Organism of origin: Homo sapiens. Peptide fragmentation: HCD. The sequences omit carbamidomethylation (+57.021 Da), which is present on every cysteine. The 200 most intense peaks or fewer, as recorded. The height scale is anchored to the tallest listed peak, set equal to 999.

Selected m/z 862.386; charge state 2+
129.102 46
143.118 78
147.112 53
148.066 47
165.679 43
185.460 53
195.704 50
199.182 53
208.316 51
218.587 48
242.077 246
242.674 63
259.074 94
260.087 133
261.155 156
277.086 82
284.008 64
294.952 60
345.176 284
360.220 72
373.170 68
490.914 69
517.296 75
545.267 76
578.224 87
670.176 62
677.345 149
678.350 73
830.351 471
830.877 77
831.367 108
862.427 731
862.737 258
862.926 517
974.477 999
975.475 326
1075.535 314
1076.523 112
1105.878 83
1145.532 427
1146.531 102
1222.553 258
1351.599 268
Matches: {"DSGIEM(+15.99)TPAESTEVNK": 0.99}
Modified residues: oxidation on M6
Monoisotopic mass: 1722.7618 Da
Backbone bonds with an ion: 8 of 15
From protein: Reticulon-1 (RTN1, Q16799)
Precursor neutral mass: 1722.757 Da
Order taken from the database: D1-G3, M6-T7, P8-E10, S11-E13
What each peak is: {"129.102": "y(1)-H2O", "147.112": "y(1)", "242.077": "b(3)-H2O", "259.074": "int(EM(+15.99)-H2O)", "260.087": "b(3)", "261.155": "y(2)", "277.086": "int(EM(+15.99))", "345.176": "a(4)", "360.220": "y(3)", "373.170": "b(4)", "677.345": "y(6)", "678.350": "y(6) isotope", "974.477": "y(9)", "975.475": "y(9) isotope", "1222.553": "y(11)", "1351.599": "y(12)"}